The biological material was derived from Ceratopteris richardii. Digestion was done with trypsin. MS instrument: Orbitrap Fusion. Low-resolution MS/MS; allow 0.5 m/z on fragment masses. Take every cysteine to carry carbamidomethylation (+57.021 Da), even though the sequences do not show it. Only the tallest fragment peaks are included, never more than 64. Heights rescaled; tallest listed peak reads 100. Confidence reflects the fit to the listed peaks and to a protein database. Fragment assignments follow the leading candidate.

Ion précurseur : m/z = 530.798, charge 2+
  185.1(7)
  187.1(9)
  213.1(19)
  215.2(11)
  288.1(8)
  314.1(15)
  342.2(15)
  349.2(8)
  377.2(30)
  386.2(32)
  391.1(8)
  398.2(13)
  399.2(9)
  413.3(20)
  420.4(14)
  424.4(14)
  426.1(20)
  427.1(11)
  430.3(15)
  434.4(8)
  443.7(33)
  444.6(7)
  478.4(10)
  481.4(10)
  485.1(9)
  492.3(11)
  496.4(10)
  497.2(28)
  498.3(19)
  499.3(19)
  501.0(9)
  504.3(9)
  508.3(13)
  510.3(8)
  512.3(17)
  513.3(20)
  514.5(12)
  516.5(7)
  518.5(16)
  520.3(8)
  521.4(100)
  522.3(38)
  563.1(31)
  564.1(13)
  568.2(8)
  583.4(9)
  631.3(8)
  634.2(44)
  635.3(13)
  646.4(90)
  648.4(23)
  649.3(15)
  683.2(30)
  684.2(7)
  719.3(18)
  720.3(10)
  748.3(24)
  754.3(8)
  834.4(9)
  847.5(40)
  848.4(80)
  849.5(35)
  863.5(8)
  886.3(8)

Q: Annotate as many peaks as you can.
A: y3 +TTK at 349.2 | y6 +LGE at 648.4 | y7 +A at 719.3 | y8 +E at 848.4 | y9++ +L at 481.4 | b2 +VL at 213.1 | b3 +E at 342.2 | b4 +A at 413.3 | b6 +LG at 583.4 | y6-NH3 at 631.3 | b5-H2O at 508.3 | a2 at 185.1 | a3 at 314.1 | parent-H2O++ at 521.4 | y7 isotope at 720.3 | y8 isotope at 849.5

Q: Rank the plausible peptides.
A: VLEALGETTK (99%)

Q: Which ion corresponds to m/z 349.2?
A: It is y3 at m/z 349.2: the last 3 residues (TTK), charge 1+.